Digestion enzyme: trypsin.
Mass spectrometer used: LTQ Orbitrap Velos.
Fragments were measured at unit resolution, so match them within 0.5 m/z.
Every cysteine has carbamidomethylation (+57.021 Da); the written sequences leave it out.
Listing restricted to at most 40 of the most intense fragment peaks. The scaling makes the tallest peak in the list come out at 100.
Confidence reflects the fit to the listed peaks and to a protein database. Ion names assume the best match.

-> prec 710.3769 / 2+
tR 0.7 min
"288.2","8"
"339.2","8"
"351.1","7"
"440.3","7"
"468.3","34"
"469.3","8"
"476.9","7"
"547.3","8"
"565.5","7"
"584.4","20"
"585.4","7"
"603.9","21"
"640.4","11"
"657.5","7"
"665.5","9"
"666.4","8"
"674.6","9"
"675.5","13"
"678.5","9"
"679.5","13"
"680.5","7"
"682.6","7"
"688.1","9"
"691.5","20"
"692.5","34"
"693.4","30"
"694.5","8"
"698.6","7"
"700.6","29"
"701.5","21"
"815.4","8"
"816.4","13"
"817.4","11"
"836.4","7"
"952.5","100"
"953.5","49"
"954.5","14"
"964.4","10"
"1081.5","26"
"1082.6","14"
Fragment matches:
ion	m/z
y10	952.5
y10 iso1	953.5
b5	468.3
y11	1081.5
y6	584.4
y11 iso1	1082.6
b6-H2O	547.3
b4	339.2
b6	565.5
b9	836.4
y10 2+	476.9
y6 iso1	585.4
a5	440.3
Top candidate: APAVEPAAQ(deam)PALGAR - fair
Neutral mass: 1418.739 Da